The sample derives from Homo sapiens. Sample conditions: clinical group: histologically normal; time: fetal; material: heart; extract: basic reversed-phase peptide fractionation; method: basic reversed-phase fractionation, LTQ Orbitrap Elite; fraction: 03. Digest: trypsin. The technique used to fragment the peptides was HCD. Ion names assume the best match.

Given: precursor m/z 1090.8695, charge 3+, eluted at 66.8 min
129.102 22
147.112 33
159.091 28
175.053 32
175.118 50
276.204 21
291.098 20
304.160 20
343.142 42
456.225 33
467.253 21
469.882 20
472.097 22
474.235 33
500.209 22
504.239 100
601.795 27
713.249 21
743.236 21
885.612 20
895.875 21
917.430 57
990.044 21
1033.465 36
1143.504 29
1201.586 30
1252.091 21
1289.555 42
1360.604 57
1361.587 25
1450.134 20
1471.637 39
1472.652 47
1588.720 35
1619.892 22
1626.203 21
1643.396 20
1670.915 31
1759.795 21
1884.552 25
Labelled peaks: y1 (175.12), y2 (304.16), y4 (504.24), y8 (917.43), y11 (1289.56), b1 (175.05), b4 (474.24), b10 (1201.59), b3-H2O (343.14), b4-H2O (456.23)
Hits:
- (+43.01)-MVSLLQEKNDLQLQVQAEQDNLADAEER (0.90)
Molecular formula: C135H224N40O52S
Mass error: +1.0 ppm
Protein: Myosin-7 (MYH7, P12883)
Protein positions: 877-904
Species: Homo sapiens
Measured neutral mass: 3269.587 Da
Order not shown by the fragments: V2-L4, L5-D10, L11-A17, E18-D20, N21-D24, A25-E26